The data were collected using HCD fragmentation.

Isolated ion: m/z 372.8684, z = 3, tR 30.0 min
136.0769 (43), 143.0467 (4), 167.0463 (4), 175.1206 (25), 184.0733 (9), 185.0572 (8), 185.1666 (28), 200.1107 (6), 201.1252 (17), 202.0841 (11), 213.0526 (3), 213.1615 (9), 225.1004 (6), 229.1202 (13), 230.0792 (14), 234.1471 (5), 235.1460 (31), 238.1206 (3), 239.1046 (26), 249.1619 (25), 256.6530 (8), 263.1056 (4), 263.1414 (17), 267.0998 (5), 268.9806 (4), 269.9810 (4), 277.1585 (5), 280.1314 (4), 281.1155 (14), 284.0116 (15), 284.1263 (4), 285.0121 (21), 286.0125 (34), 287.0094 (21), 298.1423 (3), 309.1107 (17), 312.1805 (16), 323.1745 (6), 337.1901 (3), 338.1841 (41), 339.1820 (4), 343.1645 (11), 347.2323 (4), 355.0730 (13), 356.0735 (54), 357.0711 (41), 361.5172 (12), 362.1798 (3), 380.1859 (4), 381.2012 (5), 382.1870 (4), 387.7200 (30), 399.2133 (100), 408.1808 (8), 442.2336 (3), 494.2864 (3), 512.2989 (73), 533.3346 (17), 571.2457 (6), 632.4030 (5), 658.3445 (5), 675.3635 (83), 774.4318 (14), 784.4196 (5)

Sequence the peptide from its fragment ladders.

The precursor m/z of 372.8684 at charge 3+ translates to a neutral mass of 1115.583 Da.

In the y series, reading runs from the C-terminus and begins at water plus a proton (19.018):
y1 175.1206: +156.1028 = R
y2 312.1805: +137.0599 = H
y3 399.2133: +87.0328 = S
y4 512.2989: +113.0856 = L/I
y5 675.3635: +163.0646 = Y
y6 774.4318: +99.0683 = V
Delta (MH+ - last y): 342.16 = an unassigned stretch

b ladder, read from the N-terminal end, beginning with a proton (1.007):
b2 230.0792: +229.0719 = possibly D + N (order not shown)
b3 343.1645: +113.0853 = L/I
b4 442.2336: +99.0691 = V

Reading, N- to C-terminus: <gap 229.0719>LVYLSHR (unresolved stretches are given as masses). Any L could be I.

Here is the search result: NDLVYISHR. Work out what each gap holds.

Gap 229.0719 -> ND (229.070)
Calculated mass 1115.572 Da; observed 1115.583 Da.

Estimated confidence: firm, 99%
Peak labels: 399.2133 y3; 675.3635 y5; 512.2989 y4; 136.0769 imm(Y); 338.1841 y5++; 235.1460 int VY-CO; 387.7200 y6++; 185.1666 int LV-CO; 175.1206 y1; 249.1619 int YI-CO; 263.1414 int VY; 201.1252 int IS; 312.1805 y2; 774.4318 y6; 230.0792 b2; 229.1202 int DL; 343.1645 b3; 202.0841 a2; 213.1615 int LV; 256.6530 y4++; 225.1004 int SH; 200.1107 y3++; 381.2012 y3-H2O; 277.1585 int YI; 382.1870 y3-NH3; 494.2864 y4-H2O; 442.2336 b4; 213.0526 b2-NH3